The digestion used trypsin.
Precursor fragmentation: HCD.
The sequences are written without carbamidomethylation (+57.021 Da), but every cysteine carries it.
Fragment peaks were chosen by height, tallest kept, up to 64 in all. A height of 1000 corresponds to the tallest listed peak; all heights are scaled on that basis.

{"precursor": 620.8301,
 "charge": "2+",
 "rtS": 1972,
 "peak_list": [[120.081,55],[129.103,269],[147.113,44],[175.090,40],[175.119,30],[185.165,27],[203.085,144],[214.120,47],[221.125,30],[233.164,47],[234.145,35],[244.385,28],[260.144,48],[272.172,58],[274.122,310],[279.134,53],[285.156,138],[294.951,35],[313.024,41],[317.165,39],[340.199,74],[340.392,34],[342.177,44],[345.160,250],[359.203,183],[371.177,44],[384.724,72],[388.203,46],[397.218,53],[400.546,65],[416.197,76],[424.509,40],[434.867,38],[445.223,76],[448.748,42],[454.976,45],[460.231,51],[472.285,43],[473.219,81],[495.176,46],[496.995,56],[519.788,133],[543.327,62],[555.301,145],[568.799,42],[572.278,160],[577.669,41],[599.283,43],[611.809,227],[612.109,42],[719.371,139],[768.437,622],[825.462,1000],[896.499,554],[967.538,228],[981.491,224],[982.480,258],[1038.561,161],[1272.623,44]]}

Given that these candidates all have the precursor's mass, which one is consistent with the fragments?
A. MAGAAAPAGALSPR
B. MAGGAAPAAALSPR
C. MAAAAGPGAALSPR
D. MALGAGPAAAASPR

Candidate C: MAAAAGPGAALSPR. Compare the matched b and y ions: 12 for A, 9 for B, 19 for C and 7 for D.

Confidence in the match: confident
Fragment ions:
m/z 825.462: y9
m/z 768.437: y8
m/z 896.499: y10
m/z 274.122: b3
m/z 345.160: b4
m/z 967.538: y11
m/z 359.203: y3
m/z 1038.561: y12
m/z 555.301: y13++
m/z 203.085: b2
m/z 285.156: int AAAA
m/z 519.788: y12++
m/z 473.219: b6
m/z 445.223: a6
m/z 416.197: b5
m/z 384.724: y8++
m/z 543.327: y5
m/z 272.172: y2
m/z 214.120: int AAA
m/z 388.203: a5
m/z 342.177: y3-NH3
m/z 472.285: y4
m/z 448.748: y10++
m/z 175.090: a2
m/z 317.165: a4
m/z 175.119: y1